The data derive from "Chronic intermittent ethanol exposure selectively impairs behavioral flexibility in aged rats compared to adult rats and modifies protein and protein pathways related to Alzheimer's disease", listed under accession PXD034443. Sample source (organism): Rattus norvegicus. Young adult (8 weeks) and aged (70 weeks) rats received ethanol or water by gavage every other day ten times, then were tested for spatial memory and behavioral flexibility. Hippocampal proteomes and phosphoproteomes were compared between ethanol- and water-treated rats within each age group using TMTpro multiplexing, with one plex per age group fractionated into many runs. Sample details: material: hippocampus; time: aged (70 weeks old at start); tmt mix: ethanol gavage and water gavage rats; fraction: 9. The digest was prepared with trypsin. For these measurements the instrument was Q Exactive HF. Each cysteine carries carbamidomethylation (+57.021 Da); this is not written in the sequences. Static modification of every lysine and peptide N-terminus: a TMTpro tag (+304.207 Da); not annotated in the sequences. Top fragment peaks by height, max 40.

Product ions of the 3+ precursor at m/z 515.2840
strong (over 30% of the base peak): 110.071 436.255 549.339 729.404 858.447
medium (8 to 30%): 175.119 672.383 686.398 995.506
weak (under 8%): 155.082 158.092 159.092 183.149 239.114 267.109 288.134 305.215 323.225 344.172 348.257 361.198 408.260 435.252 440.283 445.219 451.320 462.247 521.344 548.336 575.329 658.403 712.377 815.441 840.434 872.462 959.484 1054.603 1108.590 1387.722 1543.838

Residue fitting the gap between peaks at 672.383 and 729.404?
The peaks are 57.021 apart, matching glycine (G) with residue mass 57.021.

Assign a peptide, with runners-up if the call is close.
MIHEGPLTWR, 99%

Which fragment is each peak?
175.12: y1, 361.20: y2, 462.25: y3, 575.33: y4, 672.38: y5, 729.40: y6, 858.45: y7, 995.51: y8, 1108.59: y9, 436.26: b1, 549.34: b2, 686.40: b3, 815.44: b4, 872.46: b5, 158.09: y1-NH3, 344.17: y2-NH3, 445.22: y3-NH3, 712.38: y6-NH3, 840.43: y7-H2O, 408.26: a1, 521.34: a2, 658.40: a3, 1543.84: parent, 155.08: int GP, 239.11: int HE-CO, 267.11: int HE, 288.13: int TW, 110.07: immonium H, 159.09: immonium W, 305.22: intact tag

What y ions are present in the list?
y1, y2, y3, y4, y5, y6, y7, y8 and y9.

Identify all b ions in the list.
b1, b2, b3, b4 and b5.

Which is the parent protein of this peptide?
Rho guanine nucleotide exchange factor 11 (Arhgef11, Q9ES67), residues 974 to 983.